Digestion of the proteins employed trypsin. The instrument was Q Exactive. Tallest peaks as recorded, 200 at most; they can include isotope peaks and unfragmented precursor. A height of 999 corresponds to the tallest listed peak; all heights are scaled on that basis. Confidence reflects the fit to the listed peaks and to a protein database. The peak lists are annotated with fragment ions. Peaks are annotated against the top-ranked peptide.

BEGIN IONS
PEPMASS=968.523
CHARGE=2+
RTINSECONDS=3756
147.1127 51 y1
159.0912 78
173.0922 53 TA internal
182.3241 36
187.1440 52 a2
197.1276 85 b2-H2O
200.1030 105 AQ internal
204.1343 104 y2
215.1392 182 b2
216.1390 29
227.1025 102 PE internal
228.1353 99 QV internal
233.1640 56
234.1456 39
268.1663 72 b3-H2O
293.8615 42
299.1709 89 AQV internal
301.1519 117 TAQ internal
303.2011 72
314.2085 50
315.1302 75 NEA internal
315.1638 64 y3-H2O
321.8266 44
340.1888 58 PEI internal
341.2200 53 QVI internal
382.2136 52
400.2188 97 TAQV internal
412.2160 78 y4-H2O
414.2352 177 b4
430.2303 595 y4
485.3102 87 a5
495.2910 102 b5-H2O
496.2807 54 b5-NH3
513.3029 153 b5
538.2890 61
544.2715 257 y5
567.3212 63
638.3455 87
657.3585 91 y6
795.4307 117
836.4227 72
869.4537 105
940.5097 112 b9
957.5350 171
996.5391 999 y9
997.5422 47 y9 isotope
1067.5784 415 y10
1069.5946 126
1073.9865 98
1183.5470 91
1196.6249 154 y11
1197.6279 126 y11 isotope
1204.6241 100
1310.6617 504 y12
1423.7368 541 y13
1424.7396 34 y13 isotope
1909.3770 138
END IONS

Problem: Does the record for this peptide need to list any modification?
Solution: None.

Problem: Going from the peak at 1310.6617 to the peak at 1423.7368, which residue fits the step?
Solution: The observed gap, 113.0751, agrees with the residue mass of leucine or isoleucine (L/I), 113.0841.

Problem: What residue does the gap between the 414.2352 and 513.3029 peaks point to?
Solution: For a gap of 99.0677, the match is valine (V), with residue mass 99.0684.

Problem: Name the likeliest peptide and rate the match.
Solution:
* LTAQVINEAPEILNPEGK (99%)

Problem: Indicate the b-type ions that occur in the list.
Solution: b2, b4, b5 and b9.

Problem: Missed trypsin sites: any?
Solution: Missed cleavages: none.

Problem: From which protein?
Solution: U2 small nuclear ribonucleoprotein A' (LEA1, Q5A449), residues 3 to 20.

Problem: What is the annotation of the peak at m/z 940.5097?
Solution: At m/z 940.5097: b9, corresponding to the first 9 residues (LTAQVINEA), charge 1+.